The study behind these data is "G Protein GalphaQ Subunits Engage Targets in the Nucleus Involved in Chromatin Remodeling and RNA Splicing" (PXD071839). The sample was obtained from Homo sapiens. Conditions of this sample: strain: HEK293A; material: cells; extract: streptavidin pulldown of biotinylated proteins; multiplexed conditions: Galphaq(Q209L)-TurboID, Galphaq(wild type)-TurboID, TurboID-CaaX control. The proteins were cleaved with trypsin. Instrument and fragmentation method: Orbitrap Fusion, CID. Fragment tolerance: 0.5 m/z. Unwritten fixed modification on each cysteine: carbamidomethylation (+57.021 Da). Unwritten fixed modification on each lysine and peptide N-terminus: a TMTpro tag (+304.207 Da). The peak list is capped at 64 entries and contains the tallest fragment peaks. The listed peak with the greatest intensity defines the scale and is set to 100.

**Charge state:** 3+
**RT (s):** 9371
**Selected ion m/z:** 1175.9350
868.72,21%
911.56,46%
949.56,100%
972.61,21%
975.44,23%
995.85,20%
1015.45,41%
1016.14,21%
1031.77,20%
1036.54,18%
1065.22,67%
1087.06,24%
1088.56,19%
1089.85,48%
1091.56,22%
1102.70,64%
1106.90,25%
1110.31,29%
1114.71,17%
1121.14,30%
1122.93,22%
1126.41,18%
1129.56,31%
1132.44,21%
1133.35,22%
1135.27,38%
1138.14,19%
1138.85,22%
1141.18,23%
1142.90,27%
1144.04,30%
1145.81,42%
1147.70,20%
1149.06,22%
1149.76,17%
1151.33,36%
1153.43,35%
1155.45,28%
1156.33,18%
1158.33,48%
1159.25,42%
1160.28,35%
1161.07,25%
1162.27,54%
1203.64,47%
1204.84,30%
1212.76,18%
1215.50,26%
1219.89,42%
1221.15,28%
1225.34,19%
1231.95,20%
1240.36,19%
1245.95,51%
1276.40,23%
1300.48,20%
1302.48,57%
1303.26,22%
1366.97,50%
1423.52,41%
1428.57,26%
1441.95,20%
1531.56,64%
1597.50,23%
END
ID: LEAEIDLDPGKDEDDLLLELSEMIDS (90%)
Calculated mass: 3524.7828 Da | Precursor mass error: +0.1 ppm | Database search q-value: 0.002 | Source protein: Zinc finger CCCH domain-containing protein 11A (ZC3H11A, O75152) | Taxon: Homo sapiens | Residues the ladder does not order: L1-D6, P9-L16, S21-E22, M23-S26
Ions assigned: 975.44 b_6; 1036.54 y_9; 1088.56 b_7; 1149.76 y_10; 1162.27 y_18++; 1203.64 b_8; 1219.89 y_19++; 1245.95 b_17++; 1276.40 y_20++; 1302.48 b_18++; 1366.97 b_19++; 1423.52 b_20++; 1531.56 b_22++